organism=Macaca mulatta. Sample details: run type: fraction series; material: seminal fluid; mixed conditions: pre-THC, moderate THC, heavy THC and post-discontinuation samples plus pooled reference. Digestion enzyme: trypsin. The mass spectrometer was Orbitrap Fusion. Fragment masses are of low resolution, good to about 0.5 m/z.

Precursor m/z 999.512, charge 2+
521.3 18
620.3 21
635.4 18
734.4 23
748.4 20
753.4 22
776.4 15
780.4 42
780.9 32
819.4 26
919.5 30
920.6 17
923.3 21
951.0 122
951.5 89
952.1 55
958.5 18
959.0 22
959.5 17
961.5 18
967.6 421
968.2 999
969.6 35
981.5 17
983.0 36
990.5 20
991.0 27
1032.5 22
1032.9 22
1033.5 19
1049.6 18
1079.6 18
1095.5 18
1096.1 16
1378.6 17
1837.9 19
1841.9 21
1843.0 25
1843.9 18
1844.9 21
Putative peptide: (+304.21)-SEVQAM(+15.99)LGQSTEELR
Posterior probability: 0.90
Next best: none
Formula: C76[13C]7H141N21[15N]2O31S
Calculated monoisotopic mass: 1997.0060 Da
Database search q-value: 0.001
From protein: Apolipoprotein E (APOE, Q28502)
Position in protein: 138-152
Measured neutral mass: 1997.009 Da
Order not shown by the fragments: S1-E2, G8-Q9, S10-R15
Matched peaks: b2 = 521.3, b3 = 620.3, y6 = 734.4, b4 = 748.4, b5 = 819.4, y8 = 919.5, y8 isotope = 920.6, prec-H2O²⁺ = 990.5, y9 = 1032.5, b7 = 1079.6